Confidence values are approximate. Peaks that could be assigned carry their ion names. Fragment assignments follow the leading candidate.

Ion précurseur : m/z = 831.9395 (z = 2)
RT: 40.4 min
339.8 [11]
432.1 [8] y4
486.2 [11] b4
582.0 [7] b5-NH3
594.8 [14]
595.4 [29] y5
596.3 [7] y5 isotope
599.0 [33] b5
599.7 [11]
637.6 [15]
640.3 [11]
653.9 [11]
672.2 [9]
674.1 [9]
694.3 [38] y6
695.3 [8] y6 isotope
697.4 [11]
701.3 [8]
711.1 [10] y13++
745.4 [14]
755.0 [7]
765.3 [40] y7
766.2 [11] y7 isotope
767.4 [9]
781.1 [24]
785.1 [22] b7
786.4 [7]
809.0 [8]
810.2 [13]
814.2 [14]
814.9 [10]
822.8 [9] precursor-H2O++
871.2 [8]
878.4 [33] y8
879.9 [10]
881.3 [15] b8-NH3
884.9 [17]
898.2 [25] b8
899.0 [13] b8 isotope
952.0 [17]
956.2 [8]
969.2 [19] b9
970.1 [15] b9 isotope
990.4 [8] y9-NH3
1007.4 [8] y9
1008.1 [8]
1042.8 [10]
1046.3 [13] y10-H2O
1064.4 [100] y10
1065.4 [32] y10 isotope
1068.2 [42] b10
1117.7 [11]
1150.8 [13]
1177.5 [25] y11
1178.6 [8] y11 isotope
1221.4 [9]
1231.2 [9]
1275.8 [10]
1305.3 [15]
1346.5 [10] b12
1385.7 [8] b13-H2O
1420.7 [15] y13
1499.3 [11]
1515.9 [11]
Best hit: IEDQLGELAVYDGLK, probability 99%
Molecular formula: C74H119N17O26; Cleavages seen: 10 of 14; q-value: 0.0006; From protein: Enolase (eno, A0A2T5IN80); Order not shown by the fragments: I1-E2, D3-Q4, G13-K15

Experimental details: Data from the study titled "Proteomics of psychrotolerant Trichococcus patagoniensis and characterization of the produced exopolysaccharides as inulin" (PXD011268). Material from Trichococcus patagoniensis was analysed. Sample details: strain: DSM 18806T; material: cells; treatment: growth at 30 °C; extract: French press lysate, in-gel tryptic digest; fraction: gel slice a. The digestion used trypsin. These are CID spectra acquired on LTQ Orbitrap. MS2 resolution: low (0.5 m/z tolerance).